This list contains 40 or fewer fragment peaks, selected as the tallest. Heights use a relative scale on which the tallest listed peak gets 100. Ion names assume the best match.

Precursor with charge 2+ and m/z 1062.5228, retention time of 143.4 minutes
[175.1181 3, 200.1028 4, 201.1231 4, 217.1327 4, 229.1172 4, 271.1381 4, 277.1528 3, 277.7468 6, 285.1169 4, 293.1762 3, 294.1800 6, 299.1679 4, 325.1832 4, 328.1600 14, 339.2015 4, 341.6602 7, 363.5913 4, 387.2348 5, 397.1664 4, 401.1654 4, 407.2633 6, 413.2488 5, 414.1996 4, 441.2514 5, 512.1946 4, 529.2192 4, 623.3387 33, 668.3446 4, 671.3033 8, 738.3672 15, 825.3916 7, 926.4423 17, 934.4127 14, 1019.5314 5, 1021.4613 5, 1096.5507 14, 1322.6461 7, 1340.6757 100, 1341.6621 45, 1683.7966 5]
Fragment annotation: 294.1800 -> y2 +FK, 407.2633 -> y3 +I, 623.3387 -> y5 +TD, 738.3672 -> y6 +N[Deamidated], 825.3916 -> y7 +S, 926.4423 -> y8 +T, 1096.5507 -> y10 +GI, 1340.6757 -> y12 +PF, 1683.7966 -> y15 +DDI, 271.1381 -> b3 +AAQ, 328.1600 -> b4 +G, 441.2514 -> b5 +I, 671.3033 -> b7 +DD, 277.1528 -> y2-NH3, 1322.6461 -> y12-H2O, 413.2488 -> a5, 200.1028 -> internal-AQ, 201.1231 -> internal-ID-CO, 229.1172 -> internal-ID, 299.1679 -> internal-QGI, 401.1654 -> internal-GIDD, 414.1996 -> internal-QGID
ID: AAQGIDDIPFGITSN[Deamidated]TDIFK (confidence 99%)
Formula: C95H146N22O33
Theoretical neutral mass: 2123.0423 Da
Mass error: -5.3 ppm
Share of listed intensity explained: 68%
Backbone bonds with an ion: 12 of 19
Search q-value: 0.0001
Taxon: Mytilus edulis
Precursor neutral mass: 2123.031 Da
Stretches of unproven order: A1-Q3, P9-F10, G11-I12, T16-D17, F19-K20

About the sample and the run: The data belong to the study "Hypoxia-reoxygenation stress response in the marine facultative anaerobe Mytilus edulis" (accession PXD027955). The origin of the sample is Mytilus edulis. Conditions of this sample: material: digestive gland mitochondria; extract: phosphoprotein enrichment; treatment: normoxic control. For digestion, trypsin was used. Run on Q Exactive.